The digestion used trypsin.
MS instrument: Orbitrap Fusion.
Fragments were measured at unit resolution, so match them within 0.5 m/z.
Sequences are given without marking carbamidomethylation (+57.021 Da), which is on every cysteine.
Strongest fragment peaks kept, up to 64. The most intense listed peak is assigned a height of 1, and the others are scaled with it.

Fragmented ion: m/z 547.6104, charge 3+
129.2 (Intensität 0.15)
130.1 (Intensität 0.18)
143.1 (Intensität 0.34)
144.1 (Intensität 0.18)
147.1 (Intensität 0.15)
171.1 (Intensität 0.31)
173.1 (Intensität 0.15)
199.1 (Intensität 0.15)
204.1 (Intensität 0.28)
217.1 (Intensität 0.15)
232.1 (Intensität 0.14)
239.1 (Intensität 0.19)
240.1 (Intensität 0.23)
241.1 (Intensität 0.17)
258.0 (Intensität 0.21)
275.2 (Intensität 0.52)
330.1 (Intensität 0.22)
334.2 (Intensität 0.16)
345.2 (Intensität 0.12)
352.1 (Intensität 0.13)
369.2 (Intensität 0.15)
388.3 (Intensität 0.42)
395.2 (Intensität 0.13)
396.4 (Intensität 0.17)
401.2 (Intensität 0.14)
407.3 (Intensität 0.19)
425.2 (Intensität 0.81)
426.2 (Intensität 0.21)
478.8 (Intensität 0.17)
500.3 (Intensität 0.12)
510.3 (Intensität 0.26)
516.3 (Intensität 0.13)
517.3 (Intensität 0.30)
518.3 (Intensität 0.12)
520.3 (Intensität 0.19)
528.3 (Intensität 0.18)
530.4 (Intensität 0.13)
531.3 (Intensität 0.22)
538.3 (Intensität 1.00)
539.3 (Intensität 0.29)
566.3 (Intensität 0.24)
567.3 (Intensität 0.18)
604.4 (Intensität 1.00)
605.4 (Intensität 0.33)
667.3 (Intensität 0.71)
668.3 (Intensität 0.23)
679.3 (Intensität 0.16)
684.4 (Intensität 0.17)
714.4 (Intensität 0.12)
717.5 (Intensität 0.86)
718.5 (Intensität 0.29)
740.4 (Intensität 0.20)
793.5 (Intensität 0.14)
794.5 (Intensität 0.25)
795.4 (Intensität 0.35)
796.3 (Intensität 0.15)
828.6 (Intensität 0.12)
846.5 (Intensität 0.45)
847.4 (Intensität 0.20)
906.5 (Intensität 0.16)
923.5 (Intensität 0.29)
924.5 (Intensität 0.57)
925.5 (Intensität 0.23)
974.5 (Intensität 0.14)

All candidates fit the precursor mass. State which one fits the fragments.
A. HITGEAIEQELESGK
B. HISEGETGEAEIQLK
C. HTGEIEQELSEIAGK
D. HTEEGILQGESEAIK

Answer: C
How many b and y ions does each candidate match? 7 for A, 2 for B, 16 for C and 5 for D.

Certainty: almost certain
Fragment matches: {"y1-H2O": 129.2, "y1": 147.1, "y2": 204.1, "b2": 239.1, "y3": 275.2, "b6(2+)": 334.2, "y4": 388.3, "b4": 425.2, "b4 iso1": 426.2, "y5-NH3": 500.3, "a5 or b9-H2O(2+)": 510.3, "y5": 517.3, "y5 iso1": 518.3, "b5-H2O": 520.3, "b5": 538.3, "b5 iso1": 539.3, "y6": 604.4, "y6 iso1": 605.4, "b6": 667.3, "b6 iso1": 668.3, "y7": 717.5, "y7 iso1": 718.5, "b7": 795.4, "b7 iso1": 796.3, "y8": 846.5, "y8 iso1": 847.4, "b8": 924.5, "b8 iso1": 925.5, "y9": 974.5}